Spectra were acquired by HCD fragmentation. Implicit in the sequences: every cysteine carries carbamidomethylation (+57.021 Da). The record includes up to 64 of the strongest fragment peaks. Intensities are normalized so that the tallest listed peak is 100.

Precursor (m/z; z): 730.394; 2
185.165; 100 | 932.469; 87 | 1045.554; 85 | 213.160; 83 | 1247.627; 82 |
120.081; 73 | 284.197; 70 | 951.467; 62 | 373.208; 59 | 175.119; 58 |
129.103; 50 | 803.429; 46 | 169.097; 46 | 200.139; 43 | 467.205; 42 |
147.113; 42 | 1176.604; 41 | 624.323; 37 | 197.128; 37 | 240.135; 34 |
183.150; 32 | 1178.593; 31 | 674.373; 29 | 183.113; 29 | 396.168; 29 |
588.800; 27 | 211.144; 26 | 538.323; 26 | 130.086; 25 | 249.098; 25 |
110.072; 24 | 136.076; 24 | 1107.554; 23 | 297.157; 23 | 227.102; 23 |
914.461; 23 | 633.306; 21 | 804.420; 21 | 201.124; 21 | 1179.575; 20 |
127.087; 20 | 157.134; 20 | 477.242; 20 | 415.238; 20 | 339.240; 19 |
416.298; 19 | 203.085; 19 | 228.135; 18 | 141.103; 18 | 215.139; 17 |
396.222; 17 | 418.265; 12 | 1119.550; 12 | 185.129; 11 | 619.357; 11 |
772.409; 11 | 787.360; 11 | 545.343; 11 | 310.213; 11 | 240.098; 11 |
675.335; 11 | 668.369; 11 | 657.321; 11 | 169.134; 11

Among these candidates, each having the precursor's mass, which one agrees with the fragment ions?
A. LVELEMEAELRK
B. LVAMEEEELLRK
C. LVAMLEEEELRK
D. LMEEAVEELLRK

C
A count of matched b and y ions gives 7 for A, 10 for B, 13 for C and 2 for D.

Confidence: confident
Peak labels:
| m/z | ion |
|---|---|
| 129.10 | y(1)-H2O |
| 130.09 | y(1)-NH3 |
| 147.11 | y(1) |
| 185.17 | a(2) |
| 203.09 | int AM |
| 213.16 | b(2) |
| 284.20 | b(3) |
| 415.24 | b(4) |
| 416.30 | y(3) |
| 545.34 | y(4) |
| 588.80 | y(9)^2 |
| 624.32 | y(10)^2 |
| 803.43 | y(6) |
| 914.46 | y(7)-H2O |
| 932.47 | y(7) |
| 1045.55 | y(8) |
| 1176.60 | y(9) |
| 1247.63 | y(10) |